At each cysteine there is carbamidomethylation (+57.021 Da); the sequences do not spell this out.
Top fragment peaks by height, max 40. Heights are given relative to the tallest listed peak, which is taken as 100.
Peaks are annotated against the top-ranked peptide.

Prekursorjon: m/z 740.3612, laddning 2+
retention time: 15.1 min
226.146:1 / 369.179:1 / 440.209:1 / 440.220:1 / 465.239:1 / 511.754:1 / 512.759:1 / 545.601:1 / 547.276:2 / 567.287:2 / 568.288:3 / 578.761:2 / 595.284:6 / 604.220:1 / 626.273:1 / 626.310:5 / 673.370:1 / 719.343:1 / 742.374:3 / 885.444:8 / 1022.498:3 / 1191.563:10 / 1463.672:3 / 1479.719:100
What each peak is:
673.370  y6
885.444  y8
1022.498  y9
511.754  y9++
547.276  y10++
626.310  y12++
595.284  b6
369.179  b4-H2O
440.209  b5-H2O
567.287  a6
1479.719  precursor
Peptide: VEASAHPDIAEGQR
Estimated confidence: fairly high
Not ruled out: nothing close
Formula: C61H98N20O23
Theoretical neutral mass: 1478.7114 Da
Precursor mass error: -2.4 ppm
Intensity explained: 82%
Backbone bonds with an ion: 5 of 13
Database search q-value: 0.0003
Taxon: Caulobacter vibrioides

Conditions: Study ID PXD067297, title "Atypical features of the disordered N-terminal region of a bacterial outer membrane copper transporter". The sample was prepared from Caulobacter vibrioides NA1000. Experimental condition: strain: NA1000; medium: PYE. The digesting enzyme was trypsin. What were the spectra measured on? timsTOF Pro.